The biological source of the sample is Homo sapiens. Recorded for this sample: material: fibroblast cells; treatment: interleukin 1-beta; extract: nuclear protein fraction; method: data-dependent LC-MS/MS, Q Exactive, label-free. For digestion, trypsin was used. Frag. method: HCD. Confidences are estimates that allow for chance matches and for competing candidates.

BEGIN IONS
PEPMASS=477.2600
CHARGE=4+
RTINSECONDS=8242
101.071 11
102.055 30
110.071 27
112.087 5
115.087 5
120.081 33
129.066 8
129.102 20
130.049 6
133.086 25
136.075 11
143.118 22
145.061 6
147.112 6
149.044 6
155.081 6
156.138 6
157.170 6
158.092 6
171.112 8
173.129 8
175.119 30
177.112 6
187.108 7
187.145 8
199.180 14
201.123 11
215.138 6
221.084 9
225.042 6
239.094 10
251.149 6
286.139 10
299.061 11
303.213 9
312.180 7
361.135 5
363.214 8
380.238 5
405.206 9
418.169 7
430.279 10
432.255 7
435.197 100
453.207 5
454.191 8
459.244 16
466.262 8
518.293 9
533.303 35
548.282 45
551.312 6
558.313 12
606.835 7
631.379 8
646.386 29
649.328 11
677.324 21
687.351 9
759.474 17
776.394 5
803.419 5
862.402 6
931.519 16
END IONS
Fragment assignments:
| m/z | ion |
|---|---|
| 147.112 | y1+ |
| 303.213 | y2+ |
| 432.255 | y3+ |
| 533.303 | y4+ |
| 646.386 | y5+ |
| 759.474 | y6+ |
| 380.238 | y6++ |
| 931.519 | y8+ |
| 466.262 | y8++ |
| 551.312 | y10++ |
| 435.197 | b3+ |
| 548.282 | b4+ |
| 677.324 | b5+ |
| 862.402 | b7+ |
| 687.351 | b12++ |
| 129.102 | y1-H2O+ |
| 606.835 | y11-NH3++ |
| 418.169 | b3-NH3+ |
| 649.328 | a5+ |
| 143.118 | internal-GL-CO |
| 171.112 | internal-GL |
| 187.145 | internal-LT-CO |
| 215.138 | internal-LT |
| 286.139 | internal-LGD |
| 101.071 | imm Q |
| 102.055 | imm E |
| 112.087 | imm R-NH3 |
| 136.075 | imm Y |
Top candidate: RYDLEQGLGDLLTERK
Reliability: high, 90%
Next best: n/a
Modifications: none | Elemental formula: C82H136N24O28 | Theoretical neutral mass: 1904.9956 Da | Precursor error: +8.0 ppm | Cleavages seen: 12 of 15 | Protein's organism: Homo sapiens | Precursor neutral mass: 1905.011 Da | Residues whose order the peaks leave open: R1-D3, G9-D10